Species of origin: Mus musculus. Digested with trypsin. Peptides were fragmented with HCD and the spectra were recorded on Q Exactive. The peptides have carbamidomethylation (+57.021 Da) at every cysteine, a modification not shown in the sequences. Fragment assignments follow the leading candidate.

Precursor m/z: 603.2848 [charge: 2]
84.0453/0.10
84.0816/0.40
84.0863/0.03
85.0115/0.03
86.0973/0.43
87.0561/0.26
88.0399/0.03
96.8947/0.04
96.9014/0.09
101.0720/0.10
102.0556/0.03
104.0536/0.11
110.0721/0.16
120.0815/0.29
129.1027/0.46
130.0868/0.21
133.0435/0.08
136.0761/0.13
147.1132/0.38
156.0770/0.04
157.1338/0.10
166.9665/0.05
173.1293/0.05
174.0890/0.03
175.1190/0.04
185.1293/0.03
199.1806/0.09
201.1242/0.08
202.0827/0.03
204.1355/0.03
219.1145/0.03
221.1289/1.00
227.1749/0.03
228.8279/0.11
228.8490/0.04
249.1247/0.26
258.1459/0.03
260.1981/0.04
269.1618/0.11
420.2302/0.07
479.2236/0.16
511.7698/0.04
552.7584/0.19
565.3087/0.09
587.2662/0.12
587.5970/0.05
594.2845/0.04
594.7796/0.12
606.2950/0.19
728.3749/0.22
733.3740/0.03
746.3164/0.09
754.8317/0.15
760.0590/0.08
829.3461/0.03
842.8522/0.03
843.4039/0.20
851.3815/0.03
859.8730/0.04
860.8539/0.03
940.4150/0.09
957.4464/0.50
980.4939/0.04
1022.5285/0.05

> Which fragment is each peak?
{"a2": 221.13, "y7": 957.45, "y1-H2O": 129.10, "K-NH3 immonium": 84.08, "y1": 147.11, "F immonium": 120.08, "b2": 249.12, "N immonium": 87.06, "y5": 728.37, "y1-NH3": 130.09, "y6": 843.40, "y8 2+": 552.76, "y7 2+": 479.22, "Y immonium": 136.08, "parent-NH3 2+": 594.78, "y4": 565.31, "y7-NH3": 940.42, "parent-H2O 2+": 594.28, "D immonium": 88.04}

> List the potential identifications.
TFNDYFRDK
Estimated confidence: almost certain

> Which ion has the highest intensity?
At m/z 221.1289 the ion is a2, which denotes the first 2 residues (TF), charge 1+, minus CO.

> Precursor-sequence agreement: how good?
+3.1 ppm, based on a calculated m/z of 603.2829.